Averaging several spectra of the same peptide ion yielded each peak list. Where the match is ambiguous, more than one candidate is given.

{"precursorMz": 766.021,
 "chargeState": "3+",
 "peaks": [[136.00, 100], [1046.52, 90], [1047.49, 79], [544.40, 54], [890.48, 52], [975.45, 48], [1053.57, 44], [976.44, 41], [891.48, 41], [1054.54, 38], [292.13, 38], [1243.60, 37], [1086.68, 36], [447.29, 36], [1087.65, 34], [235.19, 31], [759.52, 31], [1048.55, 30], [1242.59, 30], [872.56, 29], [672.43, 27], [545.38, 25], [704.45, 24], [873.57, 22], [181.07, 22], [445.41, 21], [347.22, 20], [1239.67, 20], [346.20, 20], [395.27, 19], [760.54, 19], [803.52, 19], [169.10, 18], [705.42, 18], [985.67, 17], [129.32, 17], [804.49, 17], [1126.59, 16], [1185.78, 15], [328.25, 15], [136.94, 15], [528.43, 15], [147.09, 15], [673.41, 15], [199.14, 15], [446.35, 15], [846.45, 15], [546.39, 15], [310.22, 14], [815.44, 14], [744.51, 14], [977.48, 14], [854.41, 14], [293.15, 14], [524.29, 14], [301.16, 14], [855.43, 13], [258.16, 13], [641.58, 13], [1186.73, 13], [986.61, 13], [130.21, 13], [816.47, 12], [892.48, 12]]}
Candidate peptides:
  QFTFEGHEAPVYSVC[Carbamidomethyl]PHYK [99%]
Modified residues: carbamidomethylation on C15 | Chemical formula: C106H146N26O30S | Intensity explained: 30% | Backbone bonds with an ion: 8 of 18 | Stretches of unproven order: Q1-V11
Fragment ions:
* 136.00 = imm. Y
* 544.40 = y4
* 890.48 = y7
* 1053.57 = y8
* 292.13 = y2-H2O
* 1243.60 = b11
* 447.29 = y3
* 545.38 = y4+i
* 704.45 = y5
* 803.52 = y6
* 1126.59 = b10-H2O
* 147.09 = y1
* 310.22 = y2
* 524.29 = b4 or b9²⁺
* 258.16 = b2-H2O

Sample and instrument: The sample derives from Zea mays. Ions fragmented via HCD. Fragment masses are of low resolution, good to about 0.5 m/z.